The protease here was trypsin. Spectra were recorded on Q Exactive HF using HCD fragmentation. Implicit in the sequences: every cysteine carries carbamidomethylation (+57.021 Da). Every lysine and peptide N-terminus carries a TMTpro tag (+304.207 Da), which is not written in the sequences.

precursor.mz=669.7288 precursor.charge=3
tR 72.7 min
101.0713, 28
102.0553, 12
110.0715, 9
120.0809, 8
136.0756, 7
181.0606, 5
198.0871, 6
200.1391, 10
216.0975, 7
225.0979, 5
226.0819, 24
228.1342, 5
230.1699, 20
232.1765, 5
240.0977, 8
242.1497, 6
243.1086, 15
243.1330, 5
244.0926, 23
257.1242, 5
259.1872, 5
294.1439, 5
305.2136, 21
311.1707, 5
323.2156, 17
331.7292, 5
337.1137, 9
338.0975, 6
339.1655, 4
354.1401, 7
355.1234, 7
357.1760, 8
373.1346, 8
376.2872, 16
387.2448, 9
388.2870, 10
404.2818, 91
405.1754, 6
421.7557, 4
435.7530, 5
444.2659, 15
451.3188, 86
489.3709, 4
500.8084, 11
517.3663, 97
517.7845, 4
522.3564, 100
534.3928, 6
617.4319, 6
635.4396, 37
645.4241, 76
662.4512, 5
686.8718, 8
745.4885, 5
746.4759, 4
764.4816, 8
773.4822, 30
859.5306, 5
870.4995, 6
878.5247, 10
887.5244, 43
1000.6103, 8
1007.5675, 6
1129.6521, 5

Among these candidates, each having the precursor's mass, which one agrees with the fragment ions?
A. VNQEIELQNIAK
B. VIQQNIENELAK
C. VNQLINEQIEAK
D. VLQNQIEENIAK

Answer: B
The b and y ions that match come to 4 for A, 13 for B, 4 for C and 11 for D.

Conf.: 0.99
Interpreted peaks: immonium Q (101.0713) | immonium E (102.0553) | internal-NI-CO (200.1391) | internal-EN-CO (216.0975) | internal-EN-H2O (226.0819) | internal-NI (228.1342) | internal-IQ (242.1497) | internal-QN (243.1086) | internal-IE (243.1330) | internal-EN (244.0926) | internal-QQ (257.1242) | whole tag (305.2136) | internal-NIE-H2O (339.1655) | internal-ENE-H2O (355.1234) | internal-NIE (357.1760) | internal-ENE (373.1346) | a1 (376.2872) | b1 (404.2818) | y1 (451.3188) | a2 (489.3709) | b2 (517.3663) | y2 (522.3564) | a3 (617.4319) | y3 (635.4396) | b3 (645.4241) | a4 (745.4885) | y4-H2O (746.4759) | y4 (764.4816) | b4 (773.4822) | a5 (859.5306) | b5-NH3 (870.4995) | y5 (878.5247) | b5 (887.5244) | b6 (1000.6103) | y6 (1007.5675) | b7 (1129.6521)